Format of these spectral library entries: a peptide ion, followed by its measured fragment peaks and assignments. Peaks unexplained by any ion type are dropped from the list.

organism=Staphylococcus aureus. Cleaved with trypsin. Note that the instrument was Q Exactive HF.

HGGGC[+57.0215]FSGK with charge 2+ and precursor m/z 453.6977
84.08 [25] (imm(K-NH3))
101.11 [2] (imm(K))
110.07 [100] (imm(H))
120.08 [25] (imm(F))
129.10 [27] (y1-H2O)
130.09 [14] (y1-NH3)
133.04 [3] (imm(C(cam)))
145.06 [3] (internal SG)
147.11 [14] (y1)
167.09 [7] (a2)
186.12 [7] (y2-H2O)
187.11 [4] (y2-NH3)
195.09 [19] (b2)
204.13 [17] (y2)
218.06 [1] (internal GC[+57.0215])
234.10 [3] (b3-H2O)
252.11 [2] (b3)
275.08 [2] (internal GGC[+57.0215])
291.17 [14] (y3)
292.13 [2] (internal FSG)
309.13 [4] (b4)
332.10 [3] (internal GGGC[+57.0215])
352.14 [1] (b7++)
420.22 [1] (y4-H2O)
438.23 [4] (y4)
441.17 [3] (a5)
469.16 [14] (b5)
588.24 [5] (a6)
616.23 [4] (b6)
712.31 [3] (y7)
769.33 [5] (y8)
Confidence in the match: confident

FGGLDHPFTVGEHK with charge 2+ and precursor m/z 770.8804
110.07 [100] (imm(H))
120.08 [19] (imm(F))
129.10 [37] (y1-H2O)
130.09 [9] (y1-NH3)
147.11 [12] (y1)
205.10 [10] (b2)
225.10 [9] (internal DH-CO)
228.13 [8] (internal GGL)
235.12 [16] (internal HP)
253.09 [11] (internal DH)
262.12 [17] (b3)
266.16 [20] (y2-H2O)
267.11 [5] (internal EH)
284.17 [25] (y2)
324.13 [6] (internal GEH)
343.16 [5] (internal GGLD)
346.18 [6] (internal PFT)
395.20 [7] (y3-H2O)
423.20 [6] (internal GLDH)
452.23 [8] (y4-H2O)
470.24 [10] (y4)
569.30 [6] (y5)
599.29 [23] (a6)
627.29 [26] (b6)
631.31 [6] (internal PFTVGE)
670.35 [7] (y6)
817.42 [5] (y7)
871.42 [5] (b8)
896.46 [9] (y8-H2O)
914.47 [28] (y8)
954.45 [7] (b9-H2O)
1257.59 [7] (b12)
Confidence in the match: confident